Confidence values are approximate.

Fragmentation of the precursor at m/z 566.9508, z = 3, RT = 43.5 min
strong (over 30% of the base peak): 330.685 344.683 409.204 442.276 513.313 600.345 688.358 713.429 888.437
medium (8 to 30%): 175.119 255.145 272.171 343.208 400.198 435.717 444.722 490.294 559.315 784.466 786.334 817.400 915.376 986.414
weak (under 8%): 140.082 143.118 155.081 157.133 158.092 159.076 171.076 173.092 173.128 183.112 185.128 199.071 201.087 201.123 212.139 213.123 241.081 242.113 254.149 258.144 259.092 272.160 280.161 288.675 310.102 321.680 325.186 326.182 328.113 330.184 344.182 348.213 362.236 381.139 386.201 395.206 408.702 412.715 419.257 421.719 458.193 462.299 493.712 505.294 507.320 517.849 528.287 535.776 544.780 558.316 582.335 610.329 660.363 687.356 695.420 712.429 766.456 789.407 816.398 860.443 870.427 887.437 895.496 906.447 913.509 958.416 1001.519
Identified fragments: {"y1 +R": 175.119, "y2 +P": 272.171, "y3 +A": 343.208, "y4 +V": 442.276, "y5 +A": 513.313, "y6 +S": 600.345, "y7 +L": 713.429, "y8 +A": 784.466, "y9 +E": 913.509, "b1 +[+304.2071]-G": 362.236, "b2 +G": 419.257, "b3 +A": 490.294, "b5 +S[+79.9663]E": 786.334, "b6 +E": 915.376, "b7 +A": 986.414, "y1-NH3": 158.092, "y2-NH3": 255.145, "y3-NH3": 326.182, "y6-H2O": 582.335, "y7-H2O": 695.420, "y7-H2O++": 348.213, "y8-H2O": 766.456, "y9-H2O": 895.496, "b4-H3PO4": 559.315, "b5-H3PO4": 688.358, "b6-H3PO4": 817.400, "b7-H3PO4": 888.437, "b8-H3PO4": 1001.519, "a3": 462.299, "a7": 958.416, "int AL-CO": 157.133, "int SA": 159.076, "int EA-CO": 173.092, "int LS-CO": 173.128, "int LS-H2O": 183.112, "int AL": 185.128, "int EA": 201.087, "int LS": 201.123, "int EE-H2O": 241.081, "int ALS-H2O": 254.149, "int SAV": 258.144, "int EE": 259.092, "int ALS": 272.160}
Suggested sequence: [+304.2071]-GGAS[+79.9663]EEALSAVAPR
How sure: very high
Modified residues: a TMTpro tag on the N-terminus and phosphorylation on S4; Molecular formula: C62[13C]7H117N18[15N]2O27P; Error: -0.3 ppm; Matched intensity: 65%; Bond coverage: 12 of 13; Protein: Synaptojanin-2 (SYNJ2, O15056); Location: 1188-1201; Organism: Homo sapiens; Neutral mass: 1697.831 Da; Order not fixed by the main ion series: S4-E5

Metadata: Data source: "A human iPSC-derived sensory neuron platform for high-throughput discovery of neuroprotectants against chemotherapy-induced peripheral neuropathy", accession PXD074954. Species of origin: Homo sapiens. Sample details: run type: fraction series; extract: Fe-NTA phosphopeptide enrichment; fraction: 7. The digesting enzyme was trypsin. Fragment spectra were generated by HCD and measured on Orbitrap Ascend.